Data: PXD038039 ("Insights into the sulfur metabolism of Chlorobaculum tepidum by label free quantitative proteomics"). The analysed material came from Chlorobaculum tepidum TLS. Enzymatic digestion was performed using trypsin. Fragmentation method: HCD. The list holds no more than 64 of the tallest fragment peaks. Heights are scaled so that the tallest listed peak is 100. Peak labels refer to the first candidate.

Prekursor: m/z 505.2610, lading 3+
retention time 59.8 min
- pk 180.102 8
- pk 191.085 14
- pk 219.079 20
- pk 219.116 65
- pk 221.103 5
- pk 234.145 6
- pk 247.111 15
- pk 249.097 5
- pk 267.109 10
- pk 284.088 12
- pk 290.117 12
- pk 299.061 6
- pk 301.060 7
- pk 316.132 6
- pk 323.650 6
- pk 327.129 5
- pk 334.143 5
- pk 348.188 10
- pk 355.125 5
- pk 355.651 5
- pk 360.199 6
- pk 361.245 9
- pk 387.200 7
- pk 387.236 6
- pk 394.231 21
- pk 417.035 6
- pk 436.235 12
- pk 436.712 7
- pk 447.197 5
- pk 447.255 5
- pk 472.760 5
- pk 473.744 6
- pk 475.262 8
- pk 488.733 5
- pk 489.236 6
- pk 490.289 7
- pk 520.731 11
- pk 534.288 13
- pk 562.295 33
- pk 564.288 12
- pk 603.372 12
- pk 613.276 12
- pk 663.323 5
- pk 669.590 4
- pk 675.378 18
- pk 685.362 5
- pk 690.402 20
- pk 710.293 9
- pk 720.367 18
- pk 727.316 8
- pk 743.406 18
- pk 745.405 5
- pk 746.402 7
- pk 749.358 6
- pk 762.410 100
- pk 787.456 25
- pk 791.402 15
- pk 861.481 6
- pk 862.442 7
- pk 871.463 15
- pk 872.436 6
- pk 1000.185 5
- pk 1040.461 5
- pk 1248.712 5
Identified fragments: 787.456 (y7), 394.231 (y7^2), 690.402 (y6), 603.372 (y5), 613.276 (b5), 710.293 (b6-NH3), 361.245 (y3), 727.316 (b6), 490.289 (y4), 663.323 (b6-CH4SO), 447.197 (b8-H2O^2), 355.651 (b6-NH3^2)
Top hit: M[Oxidation]KHEANPSIETLK
Chance of being right: 99%
Monoisotopic mass: 1512.7606 Da
Explained intensity: 18%
Taxon: Chlorobaculum tepidum
Neutral mass: 1512.761 Da
Probable second peptide in the scan: M[Oxidation]AAWSVNSK (2+), giving 219.079 (b2), 234.145 (y2), 290.117 (b3), 348.188 (y3), 447.255 (y4), 534.288 (y5), 720.367 (y6), 791.402 (y7), 862.442 (y8)